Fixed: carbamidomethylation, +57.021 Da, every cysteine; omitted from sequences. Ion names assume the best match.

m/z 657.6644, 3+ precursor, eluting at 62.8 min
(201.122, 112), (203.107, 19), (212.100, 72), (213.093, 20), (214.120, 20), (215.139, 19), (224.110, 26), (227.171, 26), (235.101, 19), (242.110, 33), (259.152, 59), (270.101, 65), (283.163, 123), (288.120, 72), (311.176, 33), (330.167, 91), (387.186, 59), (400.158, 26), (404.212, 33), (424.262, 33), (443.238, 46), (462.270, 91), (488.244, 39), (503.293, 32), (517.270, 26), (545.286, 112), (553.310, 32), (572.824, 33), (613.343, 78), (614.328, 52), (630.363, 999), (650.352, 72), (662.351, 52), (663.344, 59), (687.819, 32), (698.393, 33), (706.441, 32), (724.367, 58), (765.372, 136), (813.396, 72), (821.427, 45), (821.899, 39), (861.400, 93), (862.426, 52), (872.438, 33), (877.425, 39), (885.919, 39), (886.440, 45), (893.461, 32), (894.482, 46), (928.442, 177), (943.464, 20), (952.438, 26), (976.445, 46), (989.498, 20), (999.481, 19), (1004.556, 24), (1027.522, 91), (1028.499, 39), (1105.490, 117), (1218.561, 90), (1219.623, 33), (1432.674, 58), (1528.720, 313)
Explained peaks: [(462.27, "y4"), (724.37, "y6"), (976.45, "y8"), (1105.49, "y9"), (1218.56, "y10"), (1528.72, "y14"), (821.43, "y15^2"), (885.92, "y16^2"), (201.12, "b2"), (330.17, "b3"), (877.43, "y16-NH3^2"), (214.12, "internal GGV"), (400.16, "internal DHF")]
Peptide matches: {"TVELPGGVLEDHFDTSVR": "fairly confident, 90%"}
Calculated monoisotopic mass: 1969.9745 Da | Error: -1.6 ppm | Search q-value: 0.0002 | Precursor neutral mass: 1969.971 Da | Residues whose order the peaks leave open: T1-V2, P5-V8, D11-H12, F13-D14, T15-R18

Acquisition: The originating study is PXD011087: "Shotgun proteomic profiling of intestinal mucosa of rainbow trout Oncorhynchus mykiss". Organism of origin: Oncorhynchus mykiss. The sample: material: posterior intestinal mucosa; treatment: Yersinia ruckeri biotype 2 (A7959-11) bath exposure; time: 3 days post exposure; extract: FASP tryptic digest. Proteins were digested with trypsin. The spectra were recorded on TripleTOF 5600.